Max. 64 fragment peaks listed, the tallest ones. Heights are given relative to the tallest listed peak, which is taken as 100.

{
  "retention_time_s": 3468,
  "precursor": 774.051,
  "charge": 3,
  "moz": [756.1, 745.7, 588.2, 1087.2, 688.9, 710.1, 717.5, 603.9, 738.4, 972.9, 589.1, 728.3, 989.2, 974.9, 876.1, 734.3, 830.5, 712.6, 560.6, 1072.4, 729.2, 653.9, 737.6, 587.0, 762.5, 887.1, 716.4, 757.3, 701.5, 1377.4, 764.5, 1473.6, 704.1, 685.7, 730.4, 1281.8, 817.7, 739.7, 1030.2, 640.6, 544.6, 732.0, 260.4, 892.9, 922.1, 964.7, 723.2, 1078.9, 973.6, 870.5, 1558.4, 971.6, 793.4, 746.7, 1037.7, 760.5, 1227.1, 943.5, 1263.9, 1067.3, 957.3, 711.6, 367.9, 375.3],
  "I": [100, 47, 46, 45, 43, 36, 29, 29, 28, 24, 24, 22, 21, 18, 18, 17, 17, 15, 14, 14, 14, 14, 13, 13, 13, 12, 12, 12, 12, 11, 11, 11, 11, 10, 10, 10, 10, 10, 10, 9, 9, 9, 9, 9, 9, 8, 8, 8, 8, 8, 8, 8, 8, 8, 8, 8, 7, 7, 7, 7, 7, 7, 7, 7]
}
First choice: MASADETAVIMADALLNDLDLK
Confidence: 90%
Other candidates: nothing close
PTMs: none; Elemental formula: C98H166N24O36S2; Share of listed intensity explained: 30%; Bonds covered: 10 of 21; Order taken from the database: M1-V9, A12-D13, N17-L19
Peak assignments:
* 260.4 = y2
* 375.3 = y3
* 560.6 = b11^2
* 587.0 = b6-18 or b12-18^2
* 653.9 = b13^2
* 688.9 = b14^2
* 717.5 = y6
* 723.2 = y13^2
* 745.7 = b15^2
* 793.4 = b16-18^2
* 830.5 = y7
* 876.1 = b9
* 943.5 = y8
* 989.2 = b10
* 1087.2 = b21^2
* 1377.4 = b14

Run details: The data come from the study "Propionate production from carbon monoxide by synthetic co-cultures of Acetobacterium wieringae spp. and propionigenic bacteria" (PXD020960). Organisms in this study: Acetobacterium wieringae and Anaerotignum neopropionicum DSM 3847. Experimental condition: strain: Acetobacterium wieringae strain JM + Anaerotignum neopropionicum DSM 3847; material: cell pellet; treatment: carbon monoxide with 20 mM acetate; medium: basal medium with 1 mM formate, 0.1 g/L yeast extract, 20 mM acetate, CO/N2/CO2 (50:30:20) headspace; time: day 4; extract: SDS lysate, in-gel trypsin digest; fraction: gel slice 2. Peptides were generated by digestion with trypsin. Recorded with CID fragmentation (instrument: LTQ Orbitrap). Low-resolution MS/MS; allow 0.5 m/z on fragment masses.